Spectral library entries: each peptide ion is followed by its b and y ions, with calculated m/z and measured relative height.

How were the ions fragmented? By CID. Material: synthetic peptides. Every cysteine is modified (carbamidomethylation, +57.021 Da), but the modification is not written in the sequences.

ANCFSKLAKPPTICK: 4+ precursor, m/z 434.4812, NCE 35
[
m/z = 147.113 relInt = 23 label = y1
m/z = 154.075 relInt = 1 label = y2^2+
m/z = 186.087 relInt = 58 label = b2
m/z = 261.141 relInt = 10 label = y4^2+
m/z = 281.830 relInt = 4 label = y7^3+
m/z = 305.509 relInt = 12 label = y8^3+
m/z = 307.143 relInt = 20 label = y2
m/z = 309.668 relInt = 10 label = y5^2+
m/z = 340.848 relInt = 18 label = b9^3+
m/z = 343.204 relInt = 45 label = y9^3+
m/z = 346.118 relInt = 40 label = b3
m/z = 354.660 relInt = 12 label = b6^2+
m/z = 358.194 relInt = 182 label = y6^2+
m/z = 373.199 relInt = 22 label = b10^3+
m/z = 385.902 relInt = 83 label = y10^3+
m/z = 405.550 relInt = 31 label = b11^3+
m/z = 411.202 relInt = 32 label = b7^2+
m/z = 414.913 relInt = 274 label = y11^3+
m/z = 420.228 relInt = 112 label = y3
m/z = 422.241 relInt = 137 label = y7^2+
m/z = 439.232 relInt = 7 label = b12^3+
m/z = 446.721 relInt = 14 label = b8^2+
m/z = 457.760 relInt = 123 label = y8^2+
m/z = 463.936 relInt = 50 label = y12^3+
m/z = 493.186 relInt = 38 label = b4
m/z = 510.768 relInt = 18 label = b9^2+
m/z = 514.302 relInt = 161 label = y9^2+
m/z = 517.279 relInt = 1000 label = y13^3+
m/z = 521.275 relInt = 50 label = y4
m/z = 530.271 relInt = 79 label = b14^3+
m/z = 555.293 relInt = 594 label = y14^3+
m/z = 559.295 relInt = 53 label = b10^2+
m/z = 578.350 relInt = 27 label = y10^2+
m/z = 580.218 relInt = 19 label = b5
m/z = 618.328 relInt = 31 label = y5
m/z = 621.866 relInt = 12 label = y11^2+
m/z = 658.345 relInt = 17 label = b12^2+
m/z = 695.400 relInt = 20 label = y12^2+
m/z = 708.313 relInt = 10 label = b6
m/z = 714.887 relInt = 6 label = b13^2+
m/z = 715.381 relInt = 91 label = y6
m/z = 775.415 relInt = 4 label = y13^2+
m/z = 821.397 relInt = 3 label = b7
m/z = 832.437 relInt = 3 label = y14^2+
m/z = 843.476 relInt = 2 label = y7
m/z = 892.435 relInt = 3 label = b8
m/z = 914.513 relInt = 1 label = y8
m/z = 1020.530 relInt = 1 label = b9
]

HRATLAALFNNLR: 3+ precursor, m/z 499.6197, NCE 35
[
m/z = 147.587 relInt = 5 label = b2^2+
m/z = 175.119 relInt = 38 label = y1
m/z = 183.106 relInt = 6 label = b3^2+
m/z = 201.627 relInt = 6 label = y3^2+
m/z = 288.203 relInt = 49 label = y2
m/z = 290.172 relInt = 33 label = b5^2+
m/z = 294.167 relInt = 12 label = b2
m/z = 325.690 relInt = 204 label = b6^2+
m/z = 332.182 relInt = 200 label = y5^2+
m/z = 361.209 relInt = 791 label = b7^2+
m/z = 365.204 relInt = 5 label = b3
m/z = 388.724 relInt = 200 label = y6^2+
m/z = 402.246 relInt = 113 label = y3
m/z = 417.751 relInt = 1000 label = b8^2+
m/z = 424.243 relInt = 50 label = y7^2+
m/z = 459.761 relInt = 39 label = y8^2+
m/z = 466.252 relInt = 20 label = b4
m/z = 491.285 relInt = 409 label = b9^2+
m/z = 516.289 relInt = 507 label = y4
m/z = 516.303 relInt = 507 label = y9^2+
m/z = 548.307 relInt = 119 label = b10^2+
m/z = 579.336 relInt = 57 label = b5
m/z = 602.346 relInt = 6 label = y11^2+
m/z = 605.328 relInt = 84 label = b11^2+
m/z = 650.373 relInt = 137 label = b6
m/z = 661.870 relInt = 82 label = b12^2+
m/z = 663.357 relInt = 979 label = y5
m/z = 680.396 relInt = 14 label = y12^2+
m/z = 721.410 relInt = 373 label = b7
m/z = 776.441 relInt = 166 label = y6
m/z = 834.494 relInt = 153 label = b8
m/z = 847.478 relInt = 64 label = y7
m/z = 918.516 relInt = 11 label = y8
m/z = 981.563 relInt = 6 label = b9
m/z = 1031.600 relInt = 2 label = y9
]

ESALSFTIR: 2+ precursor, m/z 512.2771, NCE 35
[
m/z = 175.119 relInt = 84 label = y1
m/z = 217.082 relInt = 17 label = b2
m/z = 268.663 relInt = 1 label = y4^2+
m/z = 288.119 relInt = 182 label = b3
m/z = 288.203 relInt = 182 label = y2
m/z = 312.179 relInt = 3 label = y5^2+
m/z = 368.721 relInt = 38 label = y6^2+
m/z = 389.251 relInt = 420 label = y3
m/z = 401.203 relInt = 72 label = b4
m/z = 404.240 relInt = 20 label = y7^2+
m/z = 447.756 relInt = 3 label = y8^2+
m/z = 488.235 relInt = 28 label = b5
m/z = 536.319 relInt = 604 label = y4
m/z = 623.351 relInt = 1000 label = y5
m/z = 635.304 relInt = 13 label = b6
m/z = 736.351 relInt = 133 label = b7
m/z = 736.435 relInt = 133 label = y6
m/z = 807.472 relInt = 75 label = y7
m/z = 849.435 relInt = 7 label = b8
m/z = 894.504 relInt = 2 label = y8
]

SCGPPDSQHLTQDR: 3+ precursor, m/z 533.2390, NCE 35
[
m/z = 175.119 relInt = 5 label = y1
m/z = 209.606 relInt = 1 label = y3^2+
m/z = 248.070 relInt = 69 label = b2
m/z = 260.130 relInt = 1 label = y4^2+
m/z = 290.146 relInt = 2 label = y2
m/z = 305.091 relInt = 16 label = b3
m/z = 316.672 relInt = 1 label = y5^2+
m/z = 385.201 relInt = 7 label = y6^2+
m/z = 402.144 relInt = 4 label = b4
m/z = 418.204 relInt = 6 label = y3
m/z = 449.230 relInt = 1 label = y7^2+
m/z = 483.690 relInt = 8 label = b9^2+
m/z = 492.746 relInt = 39 label = y8^2+
m/z = 499.197 relInt = 6 label = b5
m/z = 540.232 relInt = 1 label = b10^2+
m/z = 550.260 relInt = 6 label = y9^2+
m/z = 598.786 relInt = 28 label = y10^2+
m/z = 614.224 relInt = 11 label = b6
m/z = 632.336 relInt = 6 label = y5
m/z = 647.313 relInt = 192 label = y11^2+
m/z = 654.786 relInt = 1 label = b12^2+
m/z = 675.823 relInt = 1000 label = y12^2+
m/z = 701.256 relInt = 1 label = b7
m/z = 712.299 relInt = 9 label = b13^2+
m/z = 755.839 relInt = 3 label = y13^2+
m/z = 769.395 relInt = 2 label = y6
m/z = 829.315 relInt = 1 label = b8
m/z = 897.454 relInt = 1 label = y7
m/z = 966.373 relInt = 1 label = b9
m/z = 984.486 relInt = 1 label = y8
m/z = 1099.513 relInt = 1 label = y9
m/z = 1196.565 relInt = 1 label = y10
]

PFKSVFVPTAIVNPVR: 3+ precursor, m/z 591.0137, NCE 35
[
m/z = 175.119 relInt = 13 label = y1
m/z = 186.124 relInt = 3 label = y3^2+
m/z = 187.115 relInt = 7 label = b3^2+
m/z = 243.145 relInt = 5 label = y4^2+
m/z = 245.128 relInt = 15 label = b2
m/z = 274.187 relInt = 6 label = y2
m/z = 280.166 relInt = 3 label = b5^2+
m/z = 292.679 relInt = 18 label = y5^2+
m/z = 349.221 relInt = 17 label = y6^2+
m/z = 353.700 relInt = 11 label = b6^2+
m/z = 371.240 relInt = 125 label = y3
m/z = 373.223 relInt = 28 label = b3
m/z = 384.740 relInt = 10 label = y7^2+
m/z = 403.234 relInt = 114 label = b7^2+
m/z = 435.264 relInt = 9 label = y8^2+
m/z = 451.760 relInt = 37 label = b8^2+
m/z = 460.255 relInt = 14 label = b4
m/z = 483.790 relInt = 1000 label = y9^2+
m/z = 485.283 relInt = 295 label = y4
m/z = 502.284 relInt = 108 label = b9^2+
m/z = 533.324 relInt = 69 label = y10^2+
m/z = 537.803 relInt = 113 label = b10^2+
m/z = 559.324 relInt = 42 label = b5
m/z = 584.352 relInt = 333 label = y5
m/z = 594.345 relInt = 15 label = b11^2+
m/z = 643.879 relInt = 148 label = b12^2+
m/z = 697.436 relInt = 209 label = y6
m/z = 700.900 relInt = 108 label = b13^2+
m/z = 706.392 relInt = 77 label = b6
m/z = 749.427 relInt = 25 label = b14^2+
m/z = 763.956 relInt = 29 label = y14^2+
m/z = 768.473 relInt = 101 label = y7
m/z = 798.961 relInt = 20 label = b15^2+
m/z = 805.461 relInt = 765 label = b7
m/z = 837.490 relInt = 26 label = y15^2+
m/z = 869.520 relInt = 44 label = y8
m/z = 902.513 relInt = 3 label = b8
m/z = 966.573 relInt = 99 label = y9
m/z = 1003.561 relInt = 12 label = b9
m/z = 1065.641 relInt = 1 label = y10
m/z = 1074.598 relInt = 21 label = b10
m/z = 1187.682 relInt = 9 label = b11
m/z = 1286.751 relInt = 1 label = b12
]